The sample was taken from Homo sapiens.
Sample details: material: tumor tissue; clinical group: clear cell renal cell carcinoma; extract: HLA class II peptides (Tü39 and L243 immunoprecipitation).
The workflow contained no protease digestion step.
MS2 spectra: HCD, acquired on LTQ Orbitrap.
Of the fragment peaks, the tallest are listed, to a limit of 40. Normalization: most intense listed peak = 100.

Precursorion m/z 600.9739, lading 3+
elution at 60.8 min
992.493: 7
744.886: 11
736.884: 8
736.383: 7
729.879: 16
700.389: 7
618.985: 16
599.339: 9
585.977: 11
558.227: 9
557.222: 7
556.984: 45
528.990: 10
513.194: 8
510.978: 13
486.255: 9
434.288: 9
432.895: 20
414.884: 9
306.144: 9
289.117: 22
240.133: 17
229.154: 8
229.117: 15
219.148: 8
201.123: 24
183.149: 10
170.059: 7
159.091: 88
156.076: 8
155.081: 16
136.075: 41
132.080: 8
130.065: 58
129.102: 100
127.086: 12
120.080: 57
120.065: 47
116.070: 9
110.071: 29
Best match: VEKELTYEKFVEWT
Probability correct: 99%
Calculated monoisotopic mass: 1799.8982 Da
Intensity explained: 38%
Protein's organism: Homo sapiens
Measured neutral mass: 1799.900 Da
Fragment matches: y1 (120.065), y2 (306.144), b2 (229.117), b4 (486.255), b5 (599.339), b6 (700.389), b8 (992.493), a2 (201.123), F immonium (120.080), Y immonium (136.075), W immonium (159.091)